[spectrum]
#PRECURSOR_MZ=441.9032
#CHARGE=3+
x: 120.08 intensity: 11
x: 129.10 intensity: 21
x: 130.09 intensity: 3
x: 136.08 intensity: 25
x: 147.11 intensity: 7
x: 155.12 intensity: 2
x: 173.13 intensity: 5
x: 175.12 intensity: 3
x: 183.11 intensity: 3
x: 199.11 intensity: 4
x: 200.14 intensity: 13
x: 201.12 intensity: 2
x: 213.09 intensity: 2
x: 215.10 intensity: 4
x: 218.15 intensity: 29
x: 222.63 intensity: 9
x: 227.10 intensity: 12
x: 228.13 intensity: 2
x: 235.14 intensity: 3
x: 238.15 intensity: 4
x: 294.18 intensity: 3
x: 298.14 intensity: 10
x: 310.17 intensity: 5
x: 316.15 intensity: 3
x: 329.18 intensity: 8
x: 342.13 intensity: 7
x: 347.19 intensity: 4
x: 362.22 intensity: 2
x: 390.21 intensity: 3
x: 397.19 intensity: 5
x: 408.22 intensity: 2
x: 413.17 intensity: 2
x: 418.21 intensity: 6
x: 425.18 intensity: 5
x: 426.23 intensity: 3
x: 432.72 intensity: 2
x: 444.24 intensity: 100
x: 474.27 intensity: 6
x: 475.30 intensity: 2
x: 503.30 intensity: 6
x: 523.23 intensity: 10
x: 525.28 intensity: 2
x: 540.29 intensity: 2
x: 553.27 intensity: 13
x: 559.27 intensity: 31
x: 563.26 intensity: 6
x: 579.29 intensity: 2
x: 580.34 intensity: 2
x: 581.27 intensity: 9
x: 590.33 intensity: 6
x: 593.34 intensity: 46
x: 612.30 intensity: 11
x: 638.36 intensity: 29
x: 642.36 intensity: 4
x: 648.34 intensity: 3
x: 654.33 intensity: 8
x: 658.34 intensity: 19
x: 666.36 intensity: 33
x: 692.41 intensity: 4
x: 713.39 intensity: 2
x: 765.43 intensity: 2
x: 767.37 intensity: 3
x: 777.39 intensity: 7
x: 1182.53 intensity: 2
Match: LKGGFYVDPEAK
Confidence: 99%
Modifications: none; Calculated monoisotopic mass: 1322.6871 Da; Explained intensity: 67%; Bond coverage: 7 of 11; Measured neutral mass: 1322.688 Da; Residues the ladder does not order: L1-F5
Fragment assignments: y1 at 147.11, y2 at 218.15, y3 at 347.19, y4 at 444.24, y4^2+ at 222.63, y5 at 559.27, y6 at 658.34, b5 at 503.30, b6 at 666.36, b7 at 765.43, y1-H2O at 129.10, y1-NH3 at 130.09, y2-H2O at 200.14, y2-NH3 at 201.12, y3-H2O at 329.18, y4-H2O at 426.23, b6-H2O at 648.34, a5 at 475.30, a6 at 638.36, int. PE-CO at 199.11, int. DP at 213.09, int. VD at 215.10, int. PE at 227.10, int. PEA at 298.14, int. DPE at 342.13, int. KGGF at 390.21, int. DPEA at 413.17, int. GGFY at 425.18, immonium F at 120.08, immonium Y at 136.08

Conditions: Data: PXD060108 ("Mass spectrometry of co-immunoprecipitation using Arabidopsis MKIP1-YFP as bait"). organism=Arabidopsis thaliana. Co-immunoprecipitation with anti-YFP beads coupled to shotgun proteomics was used to identify proteins bound to the plastid protein MKIP1 in Arabidopsis lines expressing MKIP1-YFP, with untransformed wild-type (Col-0) plants as controls. Three independent experiments with multiple replicate plants were analysed separately. The sample: strain: Col-0; extract: anti-YFP co-immunoprecipitate. Protease used: trypsin. Instrument | Q Exactive. Peaks come from MaxQuant's processed lists, in which most multiply charged fragments are given as 1+.